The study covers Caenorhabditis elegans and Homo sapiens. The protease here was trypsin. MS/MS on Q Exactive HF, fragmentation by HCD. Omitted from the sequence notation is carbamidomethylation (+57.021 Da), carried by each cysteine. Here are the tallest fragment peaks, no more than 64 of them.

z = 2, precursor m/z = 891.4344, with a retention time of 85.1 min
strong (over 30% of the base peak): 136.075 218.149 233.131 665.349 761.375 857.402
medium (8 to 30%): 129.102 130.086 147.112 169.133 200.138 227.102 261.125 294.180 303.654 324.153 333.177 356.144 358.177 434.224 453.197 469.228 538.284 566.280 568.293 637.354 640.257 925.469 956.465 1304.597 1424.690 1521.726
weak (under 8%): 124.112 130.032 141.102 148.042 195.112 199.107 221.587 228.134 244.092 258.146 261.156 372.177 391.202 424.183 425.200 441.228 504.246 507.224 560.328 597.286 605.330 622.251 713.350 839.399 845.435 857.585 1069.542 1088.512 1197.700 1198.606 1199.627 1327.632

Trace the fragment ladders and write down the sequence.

The precursor at m/z 891.4344 with charge 2+ has a neutral mass of 1780.854 Da.

Reading the y ions from the C-terminus, with water plus a proton (19.018) as the start:
y1 147.112: +128.094 = K
y2 218.149: +71.037 = A
y3 333.177: +115.028 = D
y4 434.224: +101.047 = T
y5 597.286: +163.062 = Y
y7 857.402: +260.116 = a gap (could be L/I + M(+15.99), or P + Y, in either order)
y8 956.465: +99.063 = V
y9 1069.542: +113.077 = L/I
y11 1327.632: +258.090 = a gap consistent with E + E
y12 1424.690: +97.058 = P
y13 1521.726: +97.036 = P
Last y ion to MH+: 260.14 = a gap (could be F + L/I, or L/I + M(+15.99), or P + Y, in either order)

Stepping through the b ions from the N-terminus, beginning from a proton (1.007):
b2 261.125: +260.118 = a gap (could be L/I + M(+15.99), or P + Y, in either order)
b3 358.177: +97.052 = P
b? 925.469: +567.292 = a gap that this step does not resolve

Partial sequence: <260.118>PP<258.090>LV<260.116>YTDAK. Any L could be I.

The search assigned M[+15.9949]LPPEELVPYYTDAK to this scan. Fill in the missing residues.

260.118 Da is M[+15.9949]L, whose residues add up to 260.119.
258.090 Da is EE, whose residues add up to 258.085.
260.116 Da is PY, whose residues add up to 260.116.
Peptide mass: 1780.859 Da (calculated).

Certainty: 0.99
Ions assigned:
y1-H2O	129.102
y1-NH3	130.086
immonium Y	136.075
y1	147.112
internal PP	195.112
internal PE-CO	199.107
y2-H2O	200.138
y2	218.149
internal PE	227.102
a2	233.131
b2	261.125
b3-CH4SO	294.180
internal PPE	324.153
y3	333.177
internal PEE	356.144
b3	358.177
internal EEL	372.177
internal PYY	424.183
y4	434.224
internal PPEE	453.197
internal PEEL	469.228
internal PPEEL	566.280
internal PEELV	568.293
y5	597.286
internal PYYTD	640.257
internal PPEELV	665.349
y13^2	761.375
y7-H2O	839.399
y7	857.402
b8	925.469
y8	956.465
y9	1069.542
y10	1198.606
y11	1327.632
y12	1424.690
y13	1521.726